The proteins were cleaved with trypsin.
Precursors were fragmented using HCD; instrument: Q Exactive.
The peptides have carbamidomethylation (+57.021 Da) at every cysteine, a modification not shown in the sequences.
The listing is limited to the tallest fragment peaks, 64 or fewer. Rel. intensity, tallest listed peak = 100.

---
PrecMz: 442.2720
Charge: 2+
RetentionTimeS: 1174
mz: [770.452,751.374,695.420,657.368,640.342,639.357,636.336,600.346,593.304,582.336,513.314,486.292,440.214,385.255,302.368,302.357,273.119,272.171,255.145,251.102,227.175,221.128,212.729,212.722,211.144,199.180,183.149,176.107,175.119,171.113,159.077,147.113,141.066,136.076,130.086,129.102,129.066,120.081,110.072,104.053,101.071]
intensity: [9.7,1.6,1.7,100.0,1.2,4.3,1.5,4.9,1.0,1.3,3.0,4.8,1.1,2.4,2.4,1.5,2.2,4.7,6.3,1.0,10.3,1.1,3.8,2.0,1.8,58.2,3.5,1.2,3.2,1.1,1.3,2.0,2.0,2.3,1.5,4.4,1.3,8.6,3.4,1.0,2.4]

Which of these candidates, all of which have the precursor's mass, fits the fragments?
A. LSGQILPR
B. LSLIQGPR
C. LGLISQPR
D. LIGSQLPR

D, LIGSQLPR.

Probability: 0.99
Labelled peaks:
y6: 657.368
a2: 199.180
b2: 227.175
y7: 770.452
y2-NH3: 255.145
y5: 600.346
y2: 272.171
y6-H2O: 639.357
internal LP-CO: 183.149
y1: 175.119
y4: 513.314
y3: 385.255
immonium Q: 101.071
internal GSQ: 273.119
internal LP: 211.144
y5-H2O: 582.336
y6-NH3: 640.342
internal IG: 171.113